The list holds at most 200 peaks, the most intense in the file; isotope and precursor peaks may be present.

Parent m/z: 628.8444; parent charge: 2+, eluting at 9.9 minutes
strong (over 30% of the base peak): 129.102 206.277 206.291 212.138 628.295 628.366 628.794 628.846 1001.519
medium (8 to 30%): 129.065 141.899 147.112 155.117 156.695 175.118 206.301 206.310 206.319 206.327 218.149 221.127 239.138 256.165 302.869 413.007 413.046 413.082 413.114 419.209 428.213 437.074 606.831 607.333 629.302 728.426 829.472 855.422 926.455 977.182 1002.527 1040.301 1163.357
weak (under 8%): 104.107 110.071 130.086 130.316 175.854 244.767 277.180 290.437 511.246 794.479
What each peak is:
m/z 147.112: y1
m/z 218.149: y2
m/z 728.426: y8
m/z 829.472: y9
m/z 1001.519: y11
m/z 256.165: b2
m/z 428.213: b4
m/z 855.422: b9
m/z 926.455: b10
m/z 129.102: y1-H2O
m/z 130.086: y1-NH3
m/z 239.138: b2-NH3
m/z 511.246: b5-H2O
m/z 419.209: b9-H2O++
m/z 628.846: precursor++
m/z 1002.527: y11 iso1
What it could be:
- [+26.0157]-TKGDTPASAALAK [75%]
Observed mass: 1255.674 Da

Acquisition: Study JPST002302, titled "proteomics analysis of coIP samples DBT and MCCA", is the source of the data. Source organism: Mus musculus. Enzymatic digestion was performed using trypsin. Recorded with HCD fragmentation (instrument: Q Exactive).